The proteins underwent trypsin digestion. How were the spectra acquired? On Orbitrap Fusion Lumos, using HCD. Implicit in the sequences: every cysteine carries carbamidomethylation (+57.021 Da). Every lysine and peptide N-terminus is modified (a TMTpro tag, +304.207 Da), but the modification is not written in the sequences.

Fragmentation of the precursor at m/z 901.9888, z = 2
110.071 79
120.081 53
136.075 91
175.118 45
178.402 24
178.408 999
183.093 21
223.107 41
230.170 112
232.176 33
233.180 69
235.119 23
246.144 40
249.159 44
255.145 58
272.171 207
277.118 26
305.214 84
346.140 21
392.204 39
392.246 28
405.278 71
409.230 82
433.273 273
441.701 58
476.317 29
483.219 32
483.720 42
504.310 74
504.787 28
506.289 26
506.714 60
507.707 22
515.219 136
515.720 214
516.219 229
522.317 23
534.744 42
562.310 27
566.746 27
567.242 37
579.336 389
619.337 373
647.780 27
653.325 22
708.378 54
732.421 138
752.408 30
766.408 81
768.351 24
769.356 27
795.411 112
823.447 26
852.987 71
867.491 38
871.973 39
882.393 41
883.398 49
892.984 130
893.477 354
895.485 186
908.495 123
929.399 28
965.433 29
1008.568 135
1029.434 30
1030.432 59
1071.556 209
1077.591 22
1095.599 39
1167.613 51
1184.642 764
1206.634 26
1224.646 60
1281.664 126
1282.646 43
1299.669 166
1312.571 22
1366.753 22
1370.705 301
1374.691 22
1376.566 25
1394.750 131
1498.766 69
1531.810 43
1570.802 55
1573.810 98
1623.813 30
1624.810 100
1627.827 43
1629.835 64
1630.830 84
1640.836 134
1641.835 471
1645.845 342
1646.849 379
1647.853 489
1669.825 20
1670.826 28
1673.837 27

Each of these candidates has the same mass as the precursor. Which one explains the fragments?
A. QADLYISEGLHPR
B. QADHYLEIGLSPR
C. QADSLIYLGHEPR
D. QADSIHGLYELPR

QADLYISEGLHPR (A).

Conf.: confident
Peak labels: immonium H 110.071, immonium Y 136.075, y1 175.118, internal HP 235.119, y2-NH3 255.145, y2 272.171, whole tag 305.214, y3-NH3 392.204, a1 405.278, y3 409.230, b1 433.273, a2 476.317, b2 504.310, y4 522.317, y5-NH3 562.310, y5 579.336, b3 619.337, y6 708.378, b4 732.421, b11^2+ 766.408, y7 795.411, a5 867.491, precursor-H2O^2+ 892.984, precursor-NH3^2+ 893.477, b5 895.485, y8 908.495, b6 1008.568, y9 1071.556, b7-H2O 1077.591, b7 1095.599, y10-NH3 1167.613, y10 1184.642, b8-H2O 1206.634, b8 1224.646, b9 1281.664, y11-NH3 1282.646, y11 1299.669, a10 1366.753, y12 1370.705, b10 1394.750, b11 1531.810